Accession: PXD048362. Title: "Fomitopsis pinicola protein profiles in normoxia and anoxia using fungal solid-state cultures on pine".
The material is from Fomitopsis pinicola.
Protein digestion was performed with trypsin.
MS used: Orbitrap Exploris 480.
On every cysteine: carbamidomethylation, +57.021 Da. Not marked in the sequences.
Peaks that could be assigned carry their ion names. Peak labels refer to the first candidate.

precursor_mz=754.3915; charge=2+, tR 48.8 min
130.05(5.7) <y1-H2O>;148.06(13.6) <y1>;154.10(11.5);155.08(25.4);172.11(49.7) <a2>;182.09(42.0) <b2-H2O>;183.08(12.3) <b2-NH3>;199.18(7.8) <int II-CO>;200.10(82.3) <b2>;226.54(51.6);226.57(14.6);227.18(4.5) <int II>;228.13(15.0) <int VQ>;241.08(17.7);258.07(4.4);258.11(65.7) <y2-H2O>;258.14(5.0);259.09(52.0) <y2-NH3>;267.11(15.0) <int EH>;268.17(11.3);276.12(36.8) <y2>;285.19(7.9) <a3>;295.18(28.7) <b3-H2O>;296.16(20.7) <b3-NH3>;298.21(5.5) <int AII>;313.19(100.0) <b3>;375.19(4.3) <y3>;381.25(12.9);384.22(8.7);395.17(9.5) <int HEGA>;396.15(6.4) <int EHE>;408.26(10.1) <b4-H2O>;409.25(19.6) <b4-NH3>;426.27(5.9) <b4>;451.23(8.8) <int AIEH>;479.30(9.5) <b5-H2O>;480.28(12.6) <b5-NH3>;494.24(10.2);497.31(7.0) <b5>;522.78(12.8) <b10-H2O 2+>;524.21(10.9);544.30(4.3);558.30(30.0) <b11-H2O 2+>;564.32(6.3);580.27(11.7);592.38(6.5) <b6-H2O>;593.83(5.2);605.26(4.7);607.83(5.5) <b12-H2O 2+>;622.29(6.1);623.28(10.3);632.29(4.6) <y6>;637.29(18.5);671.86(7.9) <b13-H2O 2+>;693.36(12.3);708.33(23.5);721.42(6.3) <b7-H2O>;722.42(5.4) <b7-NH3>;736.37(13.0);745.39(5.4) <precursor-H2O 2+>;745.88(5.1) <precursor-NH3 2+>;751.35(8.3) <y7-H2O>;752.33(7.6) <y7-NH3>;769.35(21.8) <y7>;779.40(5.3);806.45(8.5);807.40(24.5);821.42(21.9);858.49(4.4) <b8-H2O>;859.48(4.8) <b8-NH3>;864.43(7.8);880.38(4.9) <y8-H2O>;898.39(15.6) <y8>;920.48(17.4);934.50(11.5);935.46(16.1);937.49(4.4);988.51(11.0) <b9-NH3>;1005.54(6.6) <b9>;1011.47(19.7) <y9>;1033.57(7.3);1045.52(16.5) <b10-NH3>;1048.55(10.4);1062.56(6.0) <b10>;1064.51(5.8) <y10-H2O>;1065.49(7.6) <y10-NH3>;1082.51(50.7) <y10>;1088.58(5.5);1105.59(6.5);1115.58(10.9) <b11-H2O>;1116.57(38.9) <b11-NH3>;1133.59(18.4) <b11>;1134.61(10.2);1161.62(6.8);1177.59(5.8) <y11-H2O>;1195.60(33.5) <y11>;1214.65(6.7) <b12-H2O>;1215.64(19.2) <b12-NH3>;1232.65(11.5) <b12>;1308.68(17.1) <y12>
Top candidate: QAIIAIEHEGAVQE [99%]
Chemical formula: C65H106N18O23
Theoretical neutral mass: 1506.7678 Da
Precursor mass error: +0.4 ppm
Share of listed intensity explained: 70%
Bond coverage: 12 of 13
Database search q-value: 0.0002